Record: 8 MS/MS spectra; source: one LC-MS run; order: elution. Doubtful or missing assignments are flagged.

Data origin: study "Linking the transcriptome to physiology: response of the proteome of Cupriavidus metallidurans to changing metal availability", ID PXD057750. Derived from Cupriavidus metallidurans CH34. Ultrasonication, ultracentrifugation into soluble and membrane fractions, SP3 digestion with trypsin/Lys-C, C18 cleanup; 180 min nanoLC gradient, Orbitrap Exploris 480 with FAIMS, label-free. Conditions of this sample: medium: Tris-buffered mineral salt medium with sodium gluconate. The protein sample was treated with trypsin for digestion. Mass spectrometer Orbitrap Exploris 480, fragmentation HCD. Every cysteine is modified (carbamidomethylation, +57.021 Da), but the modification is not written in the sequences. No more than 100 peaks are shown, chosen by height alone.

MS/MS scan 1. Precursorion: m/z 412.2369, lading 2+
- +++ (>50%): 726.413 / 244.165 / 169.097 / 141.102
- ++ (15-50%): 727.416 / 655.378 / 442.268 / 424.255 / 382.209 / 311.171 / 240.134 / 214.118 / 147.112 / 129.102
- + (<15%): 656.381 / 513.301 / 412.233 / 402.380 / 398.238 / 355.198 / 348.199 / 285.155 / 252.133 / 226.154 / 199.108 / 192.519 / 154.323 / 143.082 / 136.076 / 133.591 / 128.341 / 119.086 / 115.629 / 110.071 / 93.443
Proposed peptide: no peptide assigned

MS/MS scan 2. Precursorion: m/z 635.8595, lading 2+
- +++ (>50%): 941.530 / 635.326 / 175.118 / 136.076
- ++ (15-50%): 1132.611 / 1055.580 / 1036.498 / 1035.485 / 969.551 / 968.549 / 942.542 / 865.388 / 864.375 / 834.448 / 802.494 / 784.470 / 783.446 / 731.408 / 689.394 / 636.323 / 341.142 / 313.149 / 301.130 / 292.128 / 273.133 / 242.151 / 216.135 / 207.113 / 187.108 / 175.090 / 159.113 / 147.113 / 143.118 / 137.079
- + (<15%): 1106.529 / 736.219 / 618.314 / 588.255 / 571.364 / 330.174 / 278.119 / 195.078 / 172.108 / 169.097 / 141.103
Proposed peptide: SKNPISLDQIR
ID confidence: favoured, 70%
Interpreted peaks: 175.118 y1 +R; 731.408 y6; 941.530 y8 +PI; 1055.580 y9 +N; 216.135 b2 +SK; 330.174 b3 +N; 313.149 b3-NH3

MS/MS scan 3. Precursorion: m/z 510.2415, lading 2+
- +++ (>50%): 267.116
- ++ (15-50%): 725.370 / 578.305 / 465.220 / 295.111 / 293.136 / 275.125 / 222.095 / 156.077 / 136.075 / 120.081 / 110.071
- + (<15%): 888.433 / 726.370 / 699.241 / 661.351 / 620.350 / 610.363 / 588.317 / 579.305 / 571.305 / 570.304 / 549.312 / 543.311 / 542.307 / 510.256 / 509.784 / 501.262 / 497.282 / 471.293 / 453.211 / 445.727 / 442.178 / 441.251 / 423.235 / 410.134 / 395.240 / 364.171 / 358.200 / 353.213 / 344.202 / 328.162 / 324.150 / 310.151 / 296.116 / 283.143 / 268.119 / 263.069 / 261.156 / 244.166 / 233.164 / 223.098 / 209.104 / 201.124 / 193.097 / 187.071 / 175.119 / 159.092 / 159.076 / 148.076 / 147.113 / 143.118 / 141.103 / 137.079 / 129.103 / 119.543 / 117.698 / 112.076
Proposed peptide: none found

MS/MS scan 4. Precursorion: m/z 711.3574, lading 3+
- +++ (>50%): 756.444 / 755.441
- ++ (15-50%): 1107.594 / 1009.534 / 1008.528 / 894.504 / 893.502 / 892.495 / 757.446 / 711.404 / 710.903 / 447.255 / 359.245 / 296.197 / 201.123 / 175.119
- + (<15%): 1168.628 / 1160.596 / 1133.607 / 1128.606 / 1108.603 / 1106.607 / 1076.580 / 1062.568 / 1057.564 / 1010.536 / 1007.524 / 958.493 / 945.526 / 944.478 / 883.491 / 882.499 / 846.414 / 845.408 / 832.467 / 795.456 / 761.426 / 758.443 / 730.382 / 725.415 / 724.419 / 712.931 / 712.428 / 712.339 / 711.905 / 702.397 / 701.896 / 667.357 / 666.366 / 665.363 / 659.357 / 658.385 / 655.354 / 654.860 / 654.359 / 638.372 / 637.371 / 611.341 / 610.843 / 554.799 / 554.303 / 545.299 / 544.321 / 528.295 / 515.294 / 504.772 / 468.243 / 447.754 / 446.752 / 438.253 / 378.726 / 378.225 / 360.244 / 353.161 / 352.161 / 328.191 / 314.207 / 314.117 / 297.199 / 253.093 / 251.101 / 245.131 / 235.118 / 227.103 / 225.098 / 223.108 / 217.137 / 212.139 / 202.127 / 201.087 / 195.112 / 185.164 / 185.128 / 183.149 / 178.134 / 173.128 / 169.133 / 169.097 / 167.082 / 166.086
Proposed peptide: no reliable match

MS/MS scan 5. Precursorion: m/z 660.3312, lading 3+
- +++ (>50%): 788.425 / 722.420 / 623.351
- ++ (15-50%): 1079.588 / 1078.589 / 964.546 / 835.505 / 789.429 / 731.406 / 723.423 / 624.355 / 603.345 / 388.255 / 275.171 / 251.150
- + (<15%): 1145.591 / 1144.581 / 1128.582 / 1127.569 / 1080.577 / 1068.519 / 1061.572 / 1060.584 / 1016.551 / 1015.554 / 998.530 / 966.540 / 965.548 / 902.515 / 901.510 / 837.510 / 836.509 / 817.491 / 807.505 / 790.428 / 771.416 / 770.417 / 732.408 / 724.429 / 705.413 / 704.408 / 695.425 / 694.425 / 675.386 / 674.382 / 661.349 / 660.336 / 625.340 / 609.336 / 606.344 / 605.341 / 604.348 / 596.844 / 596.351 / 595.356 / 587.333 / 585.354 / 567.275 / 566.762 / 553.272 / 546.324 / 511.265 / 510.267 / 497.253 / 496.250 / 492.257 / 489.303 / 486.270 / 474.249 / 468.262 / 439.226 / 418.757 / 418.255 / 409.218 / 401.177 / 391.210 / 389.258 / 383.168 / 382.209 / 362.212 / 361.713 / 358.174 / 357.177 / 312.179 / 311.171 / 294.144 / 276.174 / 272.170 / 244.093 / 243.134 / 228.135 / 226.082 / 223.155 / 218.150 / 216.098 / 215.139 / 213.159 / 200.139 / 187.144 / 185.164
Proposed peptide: no reliable match
Seems to contain ions of: HLGTTIVIENLGGAGGTIGAK (3+, m/z 660.37): 218.150 y2; 251.150 b2; 275.171 y3; 388.255 y4; 409.218 b4; 489.303 y5; 510.267 b5; 546.324 y6; 603.345 y7; 623.351 b6; 674.382 y8; 722.420 b7; 731.406 y9; 788.425 y10; 835.505 b8; 901.510 y11; 964.546 b9; 1015.554 y12; 1078.589 b10

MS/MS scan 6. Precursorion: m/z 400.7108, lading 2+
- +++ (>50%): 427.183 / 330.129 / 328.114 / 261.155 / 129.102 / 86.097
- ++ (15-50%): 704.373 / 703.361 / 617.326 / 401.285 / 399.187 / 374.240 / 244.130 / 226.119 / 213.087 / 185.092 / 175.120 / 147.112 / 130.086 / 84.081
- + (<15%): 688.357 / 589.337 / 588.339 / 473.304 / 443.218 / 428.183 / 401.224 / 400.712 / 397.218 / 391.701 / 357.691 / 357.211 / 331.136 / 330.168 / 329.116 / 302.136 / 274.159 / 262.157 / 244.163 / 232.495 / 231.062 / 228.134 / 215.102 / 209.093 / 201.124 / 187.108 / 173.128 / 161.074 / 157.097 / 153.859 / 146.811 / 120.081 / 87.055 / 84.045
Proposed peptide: none found

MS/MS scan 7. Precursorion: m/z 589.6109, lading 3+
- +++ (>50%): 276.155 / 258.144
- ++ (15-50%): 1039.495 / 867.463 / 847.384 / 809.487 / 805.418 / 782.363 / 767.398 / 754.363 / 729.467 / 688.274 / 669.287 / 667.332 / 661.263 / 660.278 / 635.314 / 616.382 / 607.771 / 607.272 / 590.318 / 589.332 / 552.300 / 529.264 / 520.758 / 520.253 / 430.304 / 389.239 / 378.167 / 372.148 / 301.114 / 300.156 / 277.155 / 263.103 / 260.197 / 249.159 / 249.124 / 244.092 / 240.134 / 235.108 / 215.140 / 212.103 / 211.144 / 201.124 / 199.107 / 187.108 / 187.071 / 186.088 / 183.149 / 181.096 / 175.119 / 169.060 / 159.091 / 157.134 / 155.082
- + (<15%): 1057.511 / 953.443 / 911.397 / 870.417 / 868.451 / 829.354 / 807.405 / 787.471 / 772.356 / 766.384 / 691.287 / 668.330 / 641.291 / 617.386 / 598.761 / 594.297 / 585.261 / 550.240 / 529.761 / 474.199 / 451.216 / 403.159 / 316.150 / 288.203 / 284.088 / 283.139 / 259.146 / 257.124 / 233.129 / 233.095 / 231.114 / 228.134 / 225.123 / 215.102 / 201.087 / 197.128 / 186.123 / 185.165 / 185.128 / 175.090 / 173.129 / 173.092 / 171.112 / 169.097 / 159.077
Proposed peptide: not identified

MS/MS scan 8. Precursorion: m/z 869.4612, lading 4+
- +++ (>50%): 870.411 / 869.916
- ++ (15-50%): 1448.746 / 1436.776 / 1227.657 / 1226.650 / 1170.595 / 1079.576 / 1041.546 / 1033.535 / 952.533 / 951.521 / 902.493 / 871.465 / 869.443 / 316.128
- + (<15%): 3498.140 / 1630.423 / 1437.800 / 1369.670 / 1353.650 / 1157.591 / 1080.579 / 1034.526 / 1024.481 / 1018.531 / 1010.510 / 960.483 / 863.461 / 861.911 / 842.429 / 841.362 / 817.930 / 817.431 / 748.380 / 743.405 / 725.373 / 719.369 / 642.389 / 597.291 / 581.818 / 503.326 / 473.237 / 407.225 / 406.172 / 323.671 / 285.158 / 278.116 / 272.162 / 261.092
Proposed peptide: WELLQQM[Oxidation]NVGTRPINLEPIFQGYIDSLKR
ID confidence: uncertain, 60%
Interpreted peaks: 503.326 y4; 951.521 y8; 1079.576 y9 +Q; 1226.650 y10 +F; 1436.776 y12 +PI; 316.128 b2 +WE; 1080.579 y9 isotope; 1227.657 y10 isotope